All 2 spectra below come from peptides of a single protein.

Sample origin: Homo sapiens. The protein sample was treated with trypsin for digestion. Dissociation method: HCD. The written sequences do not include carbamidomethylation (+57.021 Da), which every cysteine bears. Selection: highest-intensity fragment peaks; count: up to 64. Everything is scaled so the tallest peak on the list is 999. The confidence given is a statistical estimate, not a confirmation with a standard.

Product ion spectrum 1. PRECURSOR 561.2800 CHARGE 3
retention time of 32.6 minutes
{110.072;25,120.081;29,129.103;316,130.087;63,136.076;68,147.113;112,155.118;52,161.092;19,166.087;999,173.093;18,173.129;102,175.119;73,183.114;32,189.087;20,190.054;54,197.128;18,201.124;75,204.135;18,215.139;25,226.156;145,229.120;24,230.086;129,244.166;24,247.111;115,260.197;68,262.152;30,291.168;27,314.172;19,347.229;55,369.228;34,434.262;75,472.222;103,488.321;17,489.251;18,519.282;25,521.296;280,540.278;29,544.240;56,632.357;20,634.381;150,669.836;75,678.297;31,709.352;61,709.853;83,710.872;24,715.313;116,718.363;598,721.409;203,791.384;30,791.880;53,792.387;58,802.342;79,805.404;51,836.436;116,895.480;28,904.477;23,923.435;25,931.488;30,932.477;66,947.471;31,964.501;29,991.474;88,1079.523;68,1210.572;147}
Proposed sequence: VM(+15.99)PKMDQDSLSSSLK
ID confidence: 99%
Annotation:
m/z 718.363: y13++
m/z 129.103: y1-H2O+
m/z 521.296: y5+
m/z 721.409: y7+
m/z 634.381: y6+
m/z 1210.572: y11+
m/z 226.156: int PK
m/z 836.436: y8+
m/z 715.313: int PKMDQD
m/z 247.111: b2+
m/z 147.113: y1+
m/z 472.222: int PKMD
m/z 173.129: int SL-CO
m/z 709.853: y13-NH3++
m/z 434.262: y4+
m/z 201.124: int SL
m/z 669.836: y12++
m/z 260.197: y2+
m/z 1079.523: y10+
m/z 130.087: y1-NH3+
m/z 709.352: y13-H2O++
m/z 792.387: y14++ 13C
m/z 347.229: y3+
m/z 791.880: y14++
m/z 183.114: b2-CH4SO+
m/z 947.471: y9-NH3+
m/z 964.501: y9+

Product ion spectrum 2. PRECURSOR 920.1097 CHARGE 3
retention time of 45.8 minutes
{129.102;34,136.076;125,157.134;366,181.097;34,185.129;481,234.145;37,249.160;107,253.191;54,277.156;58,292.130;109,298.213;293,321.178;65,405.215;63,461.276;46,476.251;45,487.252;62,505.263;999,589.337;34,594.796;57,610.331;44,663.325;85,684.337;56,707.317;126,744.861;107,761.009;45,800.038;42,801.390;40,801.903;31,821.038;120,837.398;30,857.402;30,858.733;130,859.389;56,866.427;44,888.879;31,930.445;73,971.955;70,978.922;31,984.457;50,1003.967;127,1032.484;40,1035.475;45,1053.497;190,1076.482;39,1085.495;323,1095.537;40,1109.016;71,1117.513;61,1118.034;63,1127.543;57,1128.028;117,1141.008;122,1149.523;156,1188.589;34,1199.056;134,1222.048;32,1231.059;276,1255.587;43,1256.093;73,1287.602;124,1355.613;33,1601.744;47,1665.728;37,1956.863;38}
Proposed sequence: AIIYQYM(+15.99)EEIYHRIPDSDPSSSK
ID confidence: 99%
Annotation:
m/z 505.263: y5+
m/z 185.129: b2+
m/z 157.134: a2+
m/z 1085.495: y18++
m/z 298.213: b3+
m/z 1231.059: y20++
m/z 1053.497: y18-CH4SO++
m/z 1149.523: y19++
m/z 1199.056: y20-CH4SO++
m/z 858.733: y21+++
m/z 1003.967: y17++
m/z 707.317: y7+
m/z 136.076: immonium Y
m/z 1287.602: y21++
m/z 1141.008: y19-NH3++
m/z 821.038: y20+++
m/z 292.130: int YQ
m/z 744.861: y13++
m/z 249.160: int IY-CO
m/z 663.325: y12++
m/z 930.445: y16++
m/z 321.178: y3+
m/z 405.215: int IYQ
m/z 487.252: y5-H2O+
m/z 277.156: int IY
m/z 594.796: y11++
m/z 1127.543: b18++
m/z 461.276: b4+
m/z 1032.484: y10+
m/z 1076.482: y18-H2O++
m/z 234.145: y2+
m/z 129.102: y1-H2O+
m/z 1188.589: y11+
m/z 589.337: b5+
m/z 1222.048: y20-H2O++
m/z 857.402: y15-NH3++

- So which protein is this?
  Squalene synthase (FDFT1, P37268).

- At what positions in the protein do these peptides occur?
  VMPKMDQDSLSSSLK (27-41), AIIYQYMEEIYHRIPDSDPSSSK (336-358).

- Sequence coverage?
  That is 38 of 417 residues, so 9%.